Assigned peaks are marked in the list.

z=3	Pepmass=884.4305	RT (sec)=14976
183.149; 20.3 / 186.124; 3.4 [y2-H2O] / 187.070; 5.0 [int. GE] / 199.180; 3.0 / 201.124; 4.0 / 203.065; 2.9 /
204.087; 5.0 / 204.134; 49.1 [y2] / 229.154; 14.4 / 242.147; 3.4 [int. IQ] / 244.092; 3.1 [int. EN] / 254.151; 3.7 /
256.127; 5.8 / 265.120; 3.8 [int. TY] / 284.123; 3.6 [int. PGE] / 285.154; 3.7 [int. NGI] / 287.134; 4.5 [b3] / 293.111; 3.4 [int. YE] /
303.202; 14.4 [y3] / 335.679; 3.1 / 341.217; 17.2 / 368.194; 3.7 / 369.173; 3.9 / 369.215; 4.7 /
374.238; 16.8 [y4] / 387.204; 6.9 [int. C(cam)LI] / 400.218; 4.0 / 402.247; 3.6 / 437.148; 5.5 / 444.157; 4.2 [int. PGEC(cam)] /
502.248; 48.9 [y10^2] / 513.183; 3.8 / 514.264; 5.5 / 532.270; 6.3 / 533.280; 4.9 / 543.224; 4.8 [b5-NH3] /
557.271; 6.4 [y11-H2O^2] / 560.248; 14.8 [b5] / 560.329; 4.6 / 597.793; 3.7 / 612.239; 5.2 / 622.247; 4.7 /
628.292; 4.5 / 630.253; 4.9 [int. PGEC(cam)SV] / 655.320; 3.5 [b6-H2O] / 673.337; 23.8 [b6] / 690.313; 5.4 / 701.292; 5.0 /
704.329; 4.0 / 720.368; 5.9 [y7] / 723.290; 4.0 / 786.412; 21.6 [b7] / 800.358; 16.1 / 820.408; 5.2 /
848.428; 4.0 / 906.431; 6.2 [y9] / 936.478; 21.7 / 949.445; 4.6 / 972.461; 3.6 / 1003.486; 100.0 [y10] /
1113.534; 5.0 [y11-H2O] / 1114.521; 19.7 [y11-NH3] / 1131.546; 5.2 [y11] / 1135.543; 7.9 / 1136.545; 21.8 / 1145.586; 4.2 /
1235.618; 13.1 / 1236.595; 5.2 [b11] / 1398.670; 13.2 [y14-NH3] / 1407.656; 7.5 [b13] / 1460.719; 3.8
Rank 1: TGQC(cam)LIIGTYENGIQPGEC(cam)SVAVGK
P(correct): 98%
Other possibilities: -
PTMs: carbamidomethylation on C4 and carbamidomethylation on C19
Cleavages seen: 13 of 24
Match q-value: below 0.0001
Source protein: Profilin (TRIADDRAFT_35180, B3RIX1)
Precursor neutral mass: 2650.270 Da
Order not shown by the fragments: T1-Q3, C4-L5, G8-E11, N12-G13, G17-E18, C19-V21, G24-K25
Apparently also in the isolation window: TGPIYVSVESSEQLEK [z=2] - b3 256.127, b4 369.215, y7 820.408, y8 949.445, y10 1135.543

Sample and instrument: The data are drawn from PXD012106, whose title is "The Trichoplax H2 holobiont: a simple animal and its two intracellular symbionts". The sample analysed here came from Trichoplax sp. H2. Experimental condition: material: whole animals. Proteolysis: trypsin. Recorded with HCD fragmentation (instrument: Q Exactive).